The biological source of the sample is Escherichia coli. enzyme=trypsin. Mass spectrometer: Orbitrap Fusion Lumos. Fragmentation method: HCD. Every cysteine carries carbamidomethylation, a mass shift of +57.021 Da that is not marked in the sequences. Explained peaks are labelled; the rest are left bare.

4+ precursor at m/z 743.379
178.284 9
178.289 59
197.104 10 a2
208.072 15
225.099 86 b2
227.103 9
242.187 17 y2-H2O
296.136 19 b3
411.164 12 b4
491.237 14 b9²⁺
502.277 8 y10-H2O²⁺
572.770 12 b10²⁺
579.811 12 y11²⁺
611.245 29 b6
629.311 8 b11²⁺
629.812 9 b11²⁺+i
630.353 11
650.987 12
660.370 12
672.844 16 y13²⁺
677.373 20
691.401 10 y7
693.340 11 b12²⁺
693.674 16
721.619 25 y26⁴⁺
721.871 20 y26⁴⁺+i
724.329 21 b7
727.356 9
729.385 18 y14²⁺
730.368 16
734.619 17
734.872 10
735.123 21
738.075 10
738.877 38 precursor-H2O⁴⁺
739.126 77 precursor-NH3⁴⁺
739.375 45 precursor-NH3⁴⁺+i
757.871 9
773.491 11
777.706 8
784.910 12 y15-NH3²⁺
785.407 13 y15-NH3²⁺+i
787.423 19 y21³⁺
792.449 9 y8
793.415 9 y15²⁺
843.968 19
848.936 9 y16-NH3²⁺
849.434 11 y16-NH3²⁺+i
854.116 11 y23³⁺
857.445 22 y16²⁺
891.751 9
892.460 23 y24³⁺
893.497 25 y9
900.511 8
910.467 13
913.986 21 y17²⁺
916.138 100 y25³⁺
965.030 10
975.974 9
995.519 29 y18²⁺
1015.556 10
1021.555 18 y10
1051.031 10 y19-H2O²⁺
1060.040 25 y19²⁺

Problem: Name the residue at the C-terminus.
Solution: Lysine (K)

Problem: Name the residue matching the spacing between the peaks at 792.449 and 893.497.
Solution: The difference is 101.048, which corresponds to threonine (T), residue mass 101.048.

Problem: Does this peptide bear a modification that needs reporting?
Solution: Nope.

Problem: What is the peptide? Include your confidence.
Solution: SHADAELKEYLQQLGEHQTTSIGSSLK, very strong